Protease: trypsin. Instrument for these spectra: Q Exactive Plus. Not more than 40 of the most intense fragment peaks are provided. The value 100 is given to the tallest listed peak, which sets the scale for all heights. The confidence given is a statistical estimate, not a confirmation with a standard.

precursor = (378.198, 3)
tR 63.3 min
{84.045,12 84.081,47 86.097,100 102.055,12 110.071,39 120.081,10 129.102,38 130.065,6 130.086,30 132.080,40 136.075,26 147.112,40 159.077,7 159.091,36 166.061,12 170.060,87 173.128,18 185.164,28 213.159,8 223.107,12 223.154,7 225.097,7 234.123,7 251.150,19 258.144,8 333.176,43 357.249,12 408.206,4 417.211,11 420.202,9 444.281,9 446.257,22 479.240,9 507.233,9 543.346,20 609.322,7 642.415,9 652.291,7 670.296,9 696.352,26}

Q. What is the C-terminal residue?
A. K, that is, lysine.

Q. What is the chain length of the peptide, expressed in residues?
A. Its length is 9 residues.

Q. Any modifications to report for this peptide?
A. No, nothing to report.

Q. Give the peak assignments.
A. 84.045 imm. E-H2O, 84.081 imm. K-NH3, 86.097 imm. L/I, 102.055 imm. E, 110.071 imm. H, 129.102 y(1)-H2O, 130.086 y(1)-NH3, 136.075 imm. Y, 147.112 y(1), 159.091 imm. W, 223.154 internal IH-CO, 225.097 internal HS, 251.150 internal IH, 258.144 y(2)-H2O, 333.176 y(3), 408.206 y(7)-H2O++, 417.211 y(7)++, 446.257 y(4), 609.322 y(5), 696.352 y(6)

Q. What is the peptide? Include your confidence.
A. WIHSYIGEK (99%)

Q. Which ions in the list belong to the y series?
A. y1, y3, y4, y5, y6 and y7.

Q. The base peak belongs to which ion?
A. The identity of the m/z 86.097 peak is imm. L/I: the immonium ion of leucine or isoleucine.